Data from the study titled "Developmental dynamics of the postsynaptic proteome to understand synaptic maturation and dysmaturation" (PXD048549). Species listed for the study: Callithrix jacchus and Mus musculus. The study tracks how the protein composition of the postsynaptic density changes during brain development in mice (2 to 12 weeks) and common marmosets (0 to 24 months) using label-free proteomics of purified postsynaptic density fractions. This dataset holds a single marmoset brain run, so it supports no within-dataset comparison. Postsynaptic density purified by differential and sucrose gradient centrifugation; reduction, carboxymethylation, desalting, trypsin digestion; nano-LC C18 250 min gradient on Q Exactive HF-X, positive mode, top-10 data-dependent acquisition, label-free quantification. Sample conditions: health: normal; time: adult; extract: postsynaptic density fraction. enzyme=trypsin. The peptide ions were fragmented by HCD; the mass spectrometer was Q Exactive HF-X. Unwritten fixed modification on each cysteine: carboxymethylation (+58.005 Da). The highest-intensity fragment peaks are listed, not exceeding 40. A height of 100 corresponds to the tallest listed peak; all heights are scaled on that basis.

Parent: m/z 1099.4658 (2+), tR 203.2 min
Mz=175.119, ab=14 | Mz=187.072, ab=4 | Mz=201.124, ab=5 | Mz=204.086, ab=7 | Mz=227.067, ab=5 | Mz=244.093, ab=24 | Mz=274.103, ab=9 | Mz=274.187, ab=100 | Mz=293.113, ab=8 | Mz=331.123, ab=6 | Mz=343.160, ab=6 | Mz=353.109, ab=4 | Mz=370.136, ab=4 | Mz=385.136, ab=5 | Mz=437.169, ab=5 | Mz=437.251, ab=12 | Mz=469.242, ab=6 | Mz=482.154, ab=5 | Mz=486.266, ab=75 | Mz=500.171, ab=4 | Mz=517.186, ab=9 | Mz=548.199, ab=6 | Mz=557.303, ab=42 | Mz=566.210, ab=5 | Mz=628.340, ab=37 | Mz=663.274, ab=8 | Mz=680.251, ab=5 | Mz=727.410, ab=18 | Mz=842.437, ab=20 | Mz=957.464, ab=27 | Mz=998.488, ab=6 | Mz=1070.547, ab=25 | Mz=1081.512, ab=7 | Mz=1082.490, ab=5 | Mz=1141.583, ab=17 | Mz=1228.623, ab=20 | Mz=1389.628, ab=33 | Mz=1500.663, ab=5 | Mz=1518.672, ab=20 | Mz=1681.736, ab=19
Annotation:
y2 274.187
y4 486.266
y5 557.303
y6 628.340
y13 1389.628
y9 957.464
y10 1070.547
b2 244.093
y12 1228.623
y8 842.437
y14 1518.672
y15 1681.736
y7 727.410
y11 1141.583
y1 175.119
internal SGE 274.103
b5 517.186
internal EY 293.113
b3 331.123
y4-17 469.242
b2-17 227.067
y14-18 1500.663
internal SGEY 437.169
b6 680.251
b4-18 370.136
internal GE 187.072
Candidate: DQSGEYECSALN(deam)DVAAPDVR
Estimated confidence: firm, 99%
Mods: deamidation on N12
Chemical formula: C89H136N24O39S
Calculated mass: 2196.9117 Da
Error: +2.4 ppm
Intensity explained: 87%
Neutral mass: 2196.917 Da